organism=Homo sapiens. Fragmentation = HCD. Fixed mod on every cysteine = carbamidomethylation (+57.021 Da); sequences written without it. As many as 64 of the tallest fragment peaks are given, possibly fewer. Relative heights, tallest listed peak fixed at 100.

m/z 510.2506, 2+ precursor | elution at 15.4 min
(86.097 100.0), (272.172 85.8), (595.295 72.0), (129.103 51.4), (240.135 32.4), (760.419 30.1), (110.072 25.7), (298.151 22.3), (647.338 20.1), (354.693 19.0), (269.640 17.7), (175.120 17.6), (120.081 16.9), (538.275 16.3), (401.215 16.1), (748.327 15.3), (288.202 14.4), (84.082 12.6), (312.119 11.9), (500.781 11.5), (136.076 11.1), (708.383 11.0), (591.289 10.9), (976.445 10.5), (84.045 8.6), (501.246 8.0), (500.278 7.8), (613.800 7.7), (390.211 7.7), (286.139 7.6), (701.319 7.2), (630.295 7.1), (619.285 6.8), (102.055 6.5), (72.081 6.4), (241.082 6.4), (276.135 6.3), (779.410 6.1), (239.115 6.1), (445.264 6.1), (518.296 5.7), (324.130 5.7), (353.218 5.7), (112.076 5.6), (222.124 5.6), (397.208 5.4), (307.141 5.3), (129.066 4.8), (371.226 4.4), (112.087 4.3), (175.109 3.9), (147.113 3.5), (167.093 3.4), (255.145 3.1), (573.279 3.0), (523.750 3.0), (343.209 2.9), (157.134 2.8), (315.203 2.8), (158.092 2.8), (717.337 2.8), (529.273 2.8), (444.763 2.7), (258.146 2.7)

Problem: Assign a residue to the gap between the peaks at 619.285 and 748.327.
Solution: The gap comes to 129.042. The residue that fits is glutamate (E), residue mass 129.043.

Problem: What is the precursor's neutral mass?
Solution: The m/z less the proton mass (1.00728), all multiplied by 2, is 1018.487 Da.

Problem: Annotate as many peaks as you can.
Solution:
| m/z | ion |
|---|---|
| 175.120 | y1 +R |
| 272.172 | y2 +P |
| 401.215 | y3 +E |
| 538.275 | y4 +H |
| 269.640 | y4²⁺ |
| 595.295 | y5 +G |
| 298.151 | y5²⁺ |
| 708.383 | y6 +L |
| 354.693 | y6²⁺ |
| 779.410 | y7 +A |
| 390.211 | y7²⁺ |
| 241.082 | b2 +[-17.0265]-QE |
| 312.119 | b3 +A |
| 619.285 | b6 +LGH |
| 748.327 | b7 +E |
| 158.092 | y1-NH3 |
| 255.145 | y2-NH3 |
| 84.045 | a1 |
| 591.289 | a6 |
| 501.246 | precursor-H2O²⁺ |
| 324.130 | internal-GHE |
| 86.097 | immonium L/I |
| 102.055 | immonium E |
| 110.072 | immonium H |
| 112.087 | immonium R-NH3 |

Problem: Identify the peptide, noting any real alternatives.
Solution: [-17.0265]-QEALGHEPR
Confidence: 0.99